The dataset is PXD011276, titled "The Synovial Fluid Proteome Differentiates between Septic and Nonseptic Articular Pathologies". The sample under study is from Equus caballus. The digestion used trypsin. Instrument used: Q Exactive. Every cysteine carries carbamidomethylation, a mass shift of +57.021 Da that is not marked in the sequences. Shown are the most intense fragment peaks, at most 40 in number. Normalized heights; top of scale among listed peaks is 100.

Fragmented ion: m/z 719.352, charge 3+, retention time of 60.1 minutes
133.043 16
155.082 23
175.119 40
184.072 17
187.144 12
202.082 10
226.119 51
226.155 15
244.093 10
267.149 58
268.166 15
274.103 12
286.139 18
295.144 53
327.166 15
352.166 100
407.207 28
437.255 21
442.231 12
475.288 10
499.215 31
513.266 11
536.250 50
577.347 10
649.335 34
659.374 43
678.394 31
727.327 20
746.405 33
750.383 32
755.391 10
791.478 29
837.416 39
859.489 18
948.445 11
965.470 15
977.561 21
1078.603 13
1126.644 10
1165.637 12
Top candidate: FFGLPQTGDLDQSTIETMR, probability 0.99
Formula: C94H146N24O32S
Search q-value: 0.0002
Source protein: 72 kDa type IV collagenase (MMP2, A0A3Q2H348)
Protein positions: 81-99
Precursor neutral mass: 2155.034 Da
Fragment matches: y1 = 175.119 | int. PQ = 226.119 | int. DQ = 244.093 | a2 = 267.149 | int. GLP = 268.166 | int. TGD = 274.103 | int. GDL = 286.139 | b2 = 295.144 | int. PQT = 327.166 | b3 = 352.166 | y3 = 407.207 | int. PQTGD = 499.215 | y4 = 536.250 | y5 = 649.335 | y6 = 750.383 | y7 = 837.416 | y8-NH3 = 948.445 | y8 = 965.470
Probable second peptide in the scan: GGSASTWLTAFALR (2+, m/z 719.38): b3 = 202.082 | y5 = 577.347 | y6 = 678.394 | y7 = 791.478 | y8 = 977.561 | y9 = 1078.603 | y10 = 1165.637